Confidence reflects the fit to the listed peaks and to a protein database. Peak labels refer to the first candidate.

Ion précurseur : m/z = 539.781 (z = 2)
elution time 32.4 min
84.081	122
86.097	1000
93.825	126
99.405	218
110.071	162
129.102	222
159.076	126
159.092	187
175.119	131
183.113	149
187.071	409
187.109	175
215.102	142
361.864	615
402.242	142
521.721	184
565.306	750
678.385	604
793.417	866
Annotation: 175.119 y(1), 402.242 y(3), 565.306 y(4), 678.385 y(5), 793.417 y(6), 187.071 b(2), 159.076 a(2), 187.109 DV-CO internal, 215.102 DV internal, 86.097 imm L/I
Putative peptide: ADVDIYQVR
Estimated confidence: confident
Modifications: none
Theoretical neutral mass: 1077.5455 Da
Matched intensity: 69%
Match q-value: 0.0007
Organism: Xenopus laevis
Order taken from the database: A1-D2, Q7-V8

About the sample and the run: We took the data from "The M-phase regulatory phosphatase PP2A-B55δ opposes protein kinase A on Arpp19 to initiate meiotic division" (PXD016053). The sample was taken from Xenopus laevis. Cleaved with trypsin. MS/MS acquired on Q Exactive Plus.